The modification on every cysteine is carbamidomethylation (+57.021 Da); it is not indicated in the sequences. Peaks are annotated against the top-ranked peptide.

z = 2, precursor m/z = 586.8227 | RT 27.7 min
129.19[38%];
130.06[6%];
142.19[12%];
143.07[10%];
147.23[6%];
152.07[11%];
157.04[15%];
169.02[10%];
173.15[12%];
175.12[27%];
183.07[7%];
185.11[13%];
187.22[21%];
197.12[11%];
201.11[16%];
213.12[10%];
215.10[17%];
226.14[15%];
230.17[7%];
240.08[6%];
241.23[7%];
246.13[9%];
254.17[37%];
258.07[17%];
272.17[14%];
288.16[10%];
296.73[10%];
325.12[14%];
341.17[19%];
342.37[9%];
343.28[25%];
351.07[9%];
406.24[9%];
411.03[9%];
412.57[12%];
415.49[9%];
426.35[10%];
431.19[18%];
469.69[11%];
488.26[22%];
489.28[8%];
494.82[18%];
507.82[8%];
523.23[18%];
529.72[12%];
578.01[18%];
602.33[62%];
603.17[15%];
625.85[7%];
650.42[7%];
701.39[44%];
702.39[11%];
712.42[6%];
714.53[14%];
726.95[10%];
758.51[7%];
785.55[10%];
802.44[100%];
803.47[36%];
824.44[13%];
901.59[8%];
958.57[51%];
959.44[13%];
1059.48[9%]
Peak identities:
- 175.12: y1 +R
- 246.13: y2 +A
- 431.19: y5 +GGA
- 488.26: y6 +G
- 602.33: y7 +N
- 701.39: y8 +V
- 802.44: y9 +T
- 901.59: y10 +V
- 958.57: y11 +G
- 1059.48: y12 +T
- 215.10: b2 +LT
- 272.17: b3 +G
- 157.04: y1-H2O
- 197.12: b2-H2O
- 254.17: b3-H2O
- 187.22: a2
- 343.28: a4
- 578.01: p-H2O++
- 489.28: y6 isotope
- 603.17: y7 isotope
- 702.39: y8 isotope
- 803.47: y9 isotope
- 959.44: y11 isotope
Candidate: LTGVTVNGGGAAR (confidence 99%)
Modified residues: none
Formula: C48H85N17O17
Error: -0.1 ppm
Intensity explained: 56%
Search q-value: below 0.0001
Protein: NifS-like class-V aminotransferase, probable cysteine desulfurase (MSMEI_1207, I7FFP2)
Location: 279-291
Species: Mycolicibacterium smegmatis

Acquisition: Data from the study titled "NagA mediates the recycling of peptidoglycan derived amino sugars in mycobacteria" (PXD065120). Sample species: Mycolicibacterium smegmatis. The sample: material: whole cells; medium: Middlebrook 7H9; time: mid-exponential phase (OD600 0.8); genotype: nagA deletion mutant. enzyme=trypsin. The instrument was Orbitrap Fusion. Low-resolution MS/MS; allow 0.5 m/z on fragment masses.